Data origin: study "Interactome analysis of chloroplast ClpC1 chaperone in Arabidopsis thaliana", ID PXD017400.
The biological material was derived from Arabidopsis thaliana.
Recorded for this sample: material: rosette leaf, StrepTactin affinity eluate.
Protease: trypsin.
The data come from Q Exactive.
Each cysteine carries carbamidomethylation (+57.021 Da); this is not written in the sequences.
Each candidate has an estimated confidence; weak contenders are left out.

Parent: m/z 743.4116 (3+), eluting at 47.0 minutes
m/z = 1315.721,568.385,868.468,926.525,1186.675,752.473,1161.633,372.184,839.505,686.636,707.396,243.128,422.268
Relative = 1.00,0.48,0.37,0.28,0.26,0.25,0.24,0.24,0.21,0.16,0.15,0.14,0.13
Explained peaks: 568.385 y5; 752.473 y7; 839.505 y8; 926.525 y9; 1186.675 y11; 1315.721 y12
Peptide: VTELEELVEFLSSPSPPVKK, highly likely
Chemical formula: C102H166N22O33 | Calculated monoisotopic mass: 2227.1988 Da | Precursor error: +6.4 ppm | Bond coverage: 6 of 19 | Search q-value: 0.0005 | Order not fixed by the main ion series: V1-V8, F10-L11, P14-S15, P16-K20